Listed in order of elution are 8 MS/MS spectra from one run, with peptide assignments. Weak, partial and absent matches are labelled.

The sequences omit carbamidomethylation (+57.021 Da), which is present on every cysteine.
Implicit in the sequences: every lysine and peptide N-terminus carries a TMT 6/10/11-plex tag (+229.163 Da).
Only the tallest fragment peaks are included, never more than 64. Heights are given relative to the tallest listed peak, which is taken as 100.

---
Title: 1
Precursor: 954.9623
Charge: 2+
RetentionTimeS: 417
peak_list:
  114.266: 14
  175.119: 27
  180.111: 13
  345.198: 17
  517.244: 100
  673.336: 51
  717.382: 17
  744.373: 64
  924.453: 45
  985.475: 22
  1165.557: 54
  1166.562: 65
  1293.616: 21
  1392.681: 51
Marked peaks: 175.119 y1, 924.453 y10, 1165.557 y13, 1293.616 y15, 1392.681 y16, 345.198 b1, 517.244 b3, 673.336 b5, 744.373 b6, 985.475 b9, 1166.562 y13 iso1
Interpretation: DGDVGAP[Oxidation]GAP[Oxidation]GPAGPAGER [unlikely]
Neutral mass: 1907.910 Da

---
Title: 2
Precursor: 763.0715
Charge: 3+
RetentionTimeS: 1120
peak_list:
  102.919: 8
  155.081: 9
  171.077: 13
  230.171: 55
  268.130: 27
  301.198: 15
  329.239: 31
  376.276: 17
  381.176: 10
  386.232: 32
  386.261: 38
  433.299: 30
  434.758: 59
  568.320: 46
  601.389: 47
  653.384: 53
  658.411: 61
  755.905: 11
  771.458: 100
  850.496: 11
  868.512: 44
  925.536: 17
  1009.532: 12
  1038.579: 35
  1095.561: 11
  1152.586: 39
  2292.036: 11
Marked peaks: 376.276 y1, 433.299 y2, 601.389 y4, 301.198 y4++, 658.411 y5, 771.458 y6, 386.232 y6++, 868.512 y7, 434.758 y7++, 925.536 y8, 1038.579 y9, 568.320 y10++, 329.239 b1, 386.261 b2, 653.384 b5, 1095.561 b10, 1152.586 b11, 155.081 internal-GP, 171.077 internal-P[Oxidation]G, 268.130 internal-GPP[Oxidation], 381.176 internal-P[Oxidation]GPP[Oxidation], 230.171 intact tag
Interpretation: VGPP[Oxidation]GPSGNSGPP[Oxidation]GPP[Oxidation]GPAGK [likely]
Neutral mass: 2286.193 Da

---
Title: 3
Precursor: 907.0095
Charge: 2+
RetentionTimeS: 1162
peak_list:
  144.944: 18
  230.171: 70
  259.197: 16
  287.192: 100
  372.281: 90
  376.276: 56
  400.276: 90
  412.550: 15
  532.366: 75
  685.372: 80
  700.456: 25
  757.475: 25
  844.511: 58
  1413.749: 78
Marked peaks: 376.276 y1, 532.366 y3, 700.456 y5, 757.475 y6, 844.511 y7, 1413.749 y13, 287.192 b1, 400.276 b2, 685.372 b5, 259.197 a1, 372.281 a2, 230.171 intact tag
Interpretation: GIP[Oxidation]GDQGVSGPAGVK [likely]
Neutral mass: 1812.004 Da

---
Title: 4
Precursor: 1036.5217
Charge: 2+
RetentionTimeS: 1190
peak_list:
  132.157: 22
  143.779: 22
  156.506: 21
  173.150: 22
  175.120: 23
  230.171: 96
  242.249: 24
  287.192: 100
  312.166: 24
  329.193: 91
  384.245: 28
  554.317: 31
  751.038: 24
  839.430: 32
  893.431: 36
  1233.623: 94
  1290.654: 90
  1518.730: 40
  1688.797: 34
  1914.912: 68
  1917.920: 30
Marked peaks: 175.120 y1, 329.193 y3, 1233.623 y13, 1518.730 y16, 1688.797 y18, 893.431 y19++, 287.192 b1, 384.245 b2, 554.317 b4, 839.430 b7, 1290.654 b12, 312.166 y3-NH3, 230.171 intact tag
Interpretation: GPP[Oxidation]GPMGPP[Oxidation]GLAGPP[Oxidation]GEPGR [unlikely]
Neutral mass: 2071.029 Da

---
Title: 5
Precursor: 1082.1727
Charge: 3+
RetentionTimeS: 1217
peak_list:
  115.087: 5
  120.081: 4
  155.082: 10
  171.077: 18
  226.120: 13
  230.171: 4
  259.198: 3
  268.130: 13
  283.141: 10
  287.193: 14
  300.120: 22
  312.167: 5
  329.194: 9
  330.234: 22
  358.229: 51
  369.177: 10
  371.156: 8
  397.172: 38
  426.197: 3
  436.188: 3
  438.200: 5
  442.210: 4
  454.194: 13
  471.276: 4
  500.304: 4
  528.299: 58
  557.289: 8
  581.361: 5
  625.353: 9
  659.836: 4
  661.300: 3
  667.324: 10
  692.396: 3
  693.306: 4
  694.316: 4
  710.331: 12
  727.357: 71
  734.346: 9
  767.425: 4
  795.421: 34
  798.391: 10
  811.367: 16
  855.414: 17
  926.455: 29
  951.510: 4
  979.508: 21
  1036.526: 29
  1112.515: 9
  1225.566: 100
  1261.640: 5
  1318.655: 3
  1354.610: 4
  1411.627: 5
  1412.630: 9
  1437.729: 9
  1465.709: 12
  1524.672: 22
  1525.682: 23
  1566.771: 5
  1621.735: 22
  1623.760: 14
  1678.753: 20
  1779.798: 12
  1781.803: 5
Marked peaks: 329.194 y3, 557.289 y5, 727.357 y7, 798.391 y8, 855.414 y9, 926.455 y10, 1112.515 y12, 1225.566 y13, 1354.610 y14, 1411.627 y15, 1524.672 y16, 1621.735 y17, 811.367 y17++, 1678.753 y18, 1779.798 y19, 287.193 b1, 358.229 b2, 471.276 b3, 528.299 b4, 625.353 b5, 795.421 b7, 979.508 b9, 1036.526 b10, 1261.640 b12, 1318.655 b13, 1566.771 b15, 312.167 y3-NH3, 710.331 y7-NH3, 259.198 a1, 330.234 a2, 500.304 a4, 767.425 a7, 951.510 a9, 155.082 internal-GP, 171.077 internal-P[Oxidation]G, 226.120 internal-PQ, 268.130 internal-P[Oxidation]GP, 283.141 internal-GPQ, 300.120 internal-P[Oxidation]GE, 369.177 internal-TGPP[Oxidation], 371.156 internal-P[Oxidation]GEA, 397.172 internal-PP[Oxidation]GE, 438.200 internal-P[Oxidation]GPP[Oxidation]G, 120.081 imm(F), 230.171 intact tag, 1525.682 y16 iso1
Interpretation: GAP[Oxidation]GPP[Oxidation]GPSGPQGFTGPP[Oxidation]GEP[Oxidation]GEAGAP[Oxidation]GPMGPR [likely]
Neutral mass: 3243.496 Da

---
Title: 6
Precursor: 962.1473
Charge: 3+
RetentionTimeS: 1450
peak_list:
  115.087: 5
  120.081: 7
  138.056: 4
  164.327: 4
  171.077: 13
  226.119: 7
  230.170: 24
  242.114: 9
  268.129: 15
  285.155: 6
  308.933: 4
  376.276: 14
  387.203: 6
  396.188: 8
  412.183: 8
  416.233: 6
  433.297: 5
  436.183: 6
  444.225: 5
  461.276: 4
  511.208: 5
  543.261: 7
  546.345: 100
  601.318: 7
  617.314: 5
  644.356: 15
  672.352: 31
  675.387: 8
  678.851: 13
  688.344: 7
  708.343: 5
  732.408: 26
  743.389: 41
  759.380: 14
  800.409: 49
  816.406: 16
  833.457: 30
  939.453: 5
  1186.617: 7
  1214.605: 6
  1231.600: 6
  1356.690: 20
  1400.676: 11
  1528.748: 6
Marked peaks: 376.276 y1, 433.297 y2, 546.345 y3, 675.387 y4, 732.408 y5, 833.457 y6, 1186.617 y10, 1356.690 y12, 678.851 y12++, 416.233 b2, 601.318 b4, 672.352 b5, 743.389 b6, 800.409 b7, 1528.748 b14, 644.356 a5, 171.077 internal-GP[Oxidation], 226.119 internal-PQ, 242.114 internal-AGP[Oxidation], 268.129 internal-P[Oxidation]GP, 396.188 internal-P[Oxidation]GPQ, 120.081 imm(F), 230.170 intact tag
Interpretation: GEQGAAGP[Oxidation]P[Oxidation]GFQGLP[Oxidation]GPQGATGEP[Oxidation]GK [possible]
Neutral mass: 2883.420 Da

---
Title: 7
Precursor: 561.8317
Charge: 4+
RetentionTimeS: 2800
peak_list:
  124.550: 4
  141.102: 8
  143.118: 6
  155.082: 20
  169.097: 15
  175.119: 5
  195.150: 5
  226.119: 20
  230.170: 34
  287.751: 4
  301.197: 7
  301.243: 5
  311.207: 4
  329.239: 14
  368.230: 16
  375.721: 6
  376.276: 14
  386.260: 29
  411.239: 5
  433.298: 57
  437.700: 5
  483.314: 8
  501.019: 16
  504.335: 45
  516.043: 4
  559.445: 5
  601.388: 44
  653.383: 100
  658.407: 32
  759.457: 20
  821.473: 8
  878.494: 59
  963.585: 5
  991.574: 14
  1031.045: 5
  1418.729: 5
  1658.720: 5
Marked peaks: 376.276 y1, 433.298 y2, 504.335 y3, 601.388 y4, 301.197 y4++, 658.407 y5, 759.457 y6, 329.239 b1, 386.260 b2, 483.314 b3, 653.383 b5, 821.473 b7, 878.494 b8, 991.574 b9, 301.243 a1, 963.585 a9, 141.102 internal-PA-CO, 155.082 internal-GP, 169.097 internal-PA, 226.119 internal-GPA, 230.170 intact tag
Interpretation: VGPP[Oxidation]GPAGIVGPAGLTGPAGK [likely]
Neutral mass: 2243.298 Da

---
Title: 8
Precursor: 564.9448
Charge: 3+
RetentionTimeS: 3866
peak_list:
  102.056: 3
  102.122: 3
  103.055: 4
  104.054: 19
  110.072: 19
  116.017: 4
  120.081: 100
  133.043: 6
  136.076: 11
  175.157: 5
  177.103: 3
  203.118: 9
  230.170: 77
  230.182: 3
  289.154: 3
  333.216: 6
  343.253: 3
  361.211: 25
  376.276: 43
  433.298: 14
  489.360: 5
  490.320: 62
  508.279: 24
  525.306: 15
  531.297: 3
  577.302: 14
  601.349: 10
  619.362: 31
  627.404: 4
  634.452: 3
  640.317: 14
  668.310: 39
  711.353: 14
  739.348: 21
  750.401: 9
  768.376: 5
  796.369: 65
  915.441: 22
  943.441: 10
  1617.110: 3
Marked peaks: 376.276 y1, 433.298 y2, 490.320 y3, 619.362 y4, 750.401 y5, 361.211 b1, 508.279 b2, 668.310 b3, 739.348 b4, 796.369 b5, 943.441 b6, 601.349 y4-H2O, 333.216 a1, 640.317 a3, 711.353 a4, 768.376 a5, 915.441 a6, 102.056 imm(E), 104.054 imm(M), 120.081 imm(F), 133.043 imm(C(cam)), 230.170 intact tag
Interpretation: MFCAGFMEGGK [confident]
Precursor error: -6.7 ppm
Explained intensity: 84%
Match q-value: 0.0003
Neutral mass: 1691.813 Da
Termini: one end was not made by the enzyme

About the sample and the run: Sample origin: Danio rerio. Tissue homogenized in urea/thiourea/CHAPS/TEAB; TCEP reduction, iodoacetamide alkylation, overnight trypsin digestion; TMT-6plex labelling and pooling; nanoLC gradient 5–95% acetonitrile, data-dependent acquisition on Q Exactive. Experimental condition: material: testis; time: 21 days exposure. The peptides result from digestion with trypsin. These spectra were measured on Q Exactive.